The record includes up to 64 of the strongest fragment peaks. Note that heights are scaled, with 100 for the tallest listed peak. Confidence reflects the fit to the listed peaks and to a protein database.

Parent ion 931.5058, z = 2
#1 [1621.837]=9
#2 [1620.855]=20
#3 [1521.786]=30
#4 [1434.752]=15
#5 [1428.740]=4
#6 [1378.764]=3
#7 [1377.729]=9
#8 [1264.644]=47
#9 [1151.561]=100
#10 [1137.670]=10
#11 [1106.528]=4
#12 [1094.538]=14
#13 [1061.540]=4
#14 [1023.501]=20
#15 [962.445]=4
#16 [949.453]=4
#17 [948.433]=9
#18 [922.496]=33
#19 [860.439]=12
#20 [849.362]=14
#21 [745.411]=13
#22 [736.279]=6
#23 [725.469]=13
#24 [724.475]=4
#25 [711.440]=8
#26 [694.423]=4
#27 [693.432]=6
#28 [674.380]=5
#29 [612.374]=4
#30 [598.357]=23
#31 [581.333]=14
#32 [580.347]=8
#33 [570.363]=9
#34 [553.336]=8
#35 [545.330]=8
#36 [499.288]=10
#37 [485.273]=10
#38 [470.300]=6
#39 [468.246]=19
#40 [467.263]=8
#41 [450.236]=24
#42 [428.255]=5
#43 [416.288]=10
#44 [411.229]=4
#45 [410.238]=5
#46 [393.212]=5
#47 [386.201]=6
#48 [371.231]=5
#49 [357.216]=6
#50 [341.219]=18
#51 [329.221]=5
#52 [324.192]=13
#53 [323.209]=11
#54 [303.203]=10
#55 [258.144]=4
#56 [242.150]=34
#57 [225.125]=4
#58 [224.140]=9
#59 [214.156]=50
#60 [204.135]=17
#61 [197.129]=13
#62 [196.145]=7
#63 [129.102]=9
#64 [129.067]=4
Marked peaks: 204.135 = y2, 303.203 = y3, 416.288 = y4, 545.330 = y5, 674.380 = y6, 745.411 = y7, 860.439 = y8, 1023.501 = y9, 1094.538 = y10, 1151.561 = y11, 1264.644 = y12, 1377.729 = y13, 1434.752 = y14, 1521.786 = y15, 1620.855 = y16, 242.150 = b2, 341.219 = b3, 428.255 = b4, 485.273 = b5, 598.357 = b6, 711.440 = b7, 129.102 = y1-H2O, 224.140 = b2-H2O, 225.125 = b2-NH3, 323.209 = b3-H2O, 324.192 = b3-NH3, 410.238 = b4-H2O, 411.229 = b4-NH3, 467.263 = b5-H2O, 468.246 = b5-NH3, 580.347 = b6-H2O, 581.333 = b6-NH3, 693.432 = b7-H2O, 214.156 = a2, 570.363 = a6, 922.496 = parent-H2O++, 129.067 = internal GA, 258.144 = internal SGL, 357.216 = internal IVSG, 371.231 = internal SGLI
Likeliest peptide: QIVSGLIGAYDAEELVGK [almost certain]
Chemical formula: C83H136N20O28 | Calculated mass: 1860.9833 Da | Matched intensity: 78% | Source protein: Methionine--tRNA ligase (metG, Q6M0E5) | Stretches of unproven order: Q1-I2, G17-K18

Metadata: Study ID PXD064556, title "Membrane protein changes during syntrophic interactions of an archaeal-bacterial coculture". The study covers Nitratidesulfovibrio vulgaris str. Hildenborough and Methanococcus maripaludis S2. The digesting enzyme was trypsin. Tandem mass spectra were obtained on Orbitrap Exploris 480 by means of HCD fragmentation.